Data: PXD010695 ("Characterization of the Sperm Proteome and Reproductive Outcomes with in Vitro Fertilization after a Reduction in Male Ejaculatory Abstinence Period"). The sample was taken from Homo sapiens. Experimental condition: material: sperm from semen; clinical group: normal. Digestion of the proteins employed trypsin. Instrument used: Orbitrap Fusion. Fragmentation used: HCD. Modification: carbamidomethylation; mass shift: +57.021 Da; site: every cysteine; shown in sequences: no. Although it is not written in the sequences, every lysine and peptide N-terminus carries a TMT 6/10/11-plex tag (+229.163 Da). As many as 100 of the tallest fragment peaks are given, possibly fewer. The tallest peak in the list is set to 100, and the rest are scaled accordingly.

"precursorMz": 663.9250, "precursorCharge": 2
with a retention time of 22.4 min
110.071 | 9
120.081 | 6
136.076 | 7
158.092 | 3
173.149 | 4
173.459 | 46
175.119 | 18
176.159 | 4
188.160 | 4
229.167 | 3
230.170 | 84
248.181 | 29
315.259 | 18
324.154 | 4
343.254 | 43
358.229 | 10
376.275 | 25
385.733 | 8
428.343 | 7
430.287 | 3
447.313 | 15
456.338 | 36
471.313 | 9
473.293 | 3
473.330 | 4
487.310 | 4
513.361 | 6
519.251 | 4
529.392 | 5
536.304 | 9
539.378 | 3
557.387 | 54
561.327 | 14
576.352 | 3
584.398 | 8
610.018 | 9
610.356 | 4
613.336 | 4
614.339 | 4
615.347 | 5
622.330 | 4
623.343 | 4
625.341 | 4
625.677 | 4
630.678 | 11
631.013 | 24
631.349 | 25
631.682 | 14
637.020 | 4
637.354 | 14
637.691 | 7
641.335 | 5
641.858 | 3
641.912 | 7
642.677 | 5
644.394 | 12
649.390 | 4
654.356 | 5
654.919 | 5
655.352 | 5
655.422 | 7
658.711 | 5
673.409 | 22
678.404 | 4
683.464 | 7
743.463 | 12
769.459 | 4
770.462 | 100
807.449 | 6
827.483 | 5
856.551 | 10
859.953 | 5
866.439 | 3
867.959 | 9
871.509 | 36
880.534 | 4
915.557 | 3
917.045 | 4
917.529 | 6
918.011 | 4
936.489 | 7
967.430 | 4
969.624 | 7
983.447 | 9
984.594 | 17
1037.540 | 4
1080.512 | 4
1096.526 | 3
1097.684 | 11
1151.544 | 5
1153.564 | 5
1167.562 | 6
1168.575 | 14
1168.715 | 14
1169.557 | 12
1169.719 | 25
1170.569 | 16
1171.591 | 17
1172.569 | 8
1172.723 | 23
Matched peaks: 376.28 y1, 447.31 y2, 576.35 y3, 673.41 y4, 770.46 y5, 385.73 y5²⁺, 871.51 y6, 984.59 y7, 343.25 b1, 456.34 b2, 557.39 b3, 880.53 b6, 430.29 y2-NH3, 539.38 b3-H2O, 315.26 a1, 428.34 a2, 529.39 a3, 654.92 precursor-H2O²⁺, 324.15 int(PPE), 230.17 intact tag, 655.42 precursor-H2O²⁺ M+1
Candidate: LITPPEAK, 99%
PTMs: only the fixed ones
Elemental formula: C56[13C]8H109N11[15N]2O16
Mass error: +2.3 ppm
Share of listed intensity explained: 43%
Source protein: EF-hand domain-containing family member B (EFHB, Q8N7U6)
Location: 285-292
Taxon: Homo sapiens
Measured neutral mass: 1325.835 Da
Order not shown by the fragments: none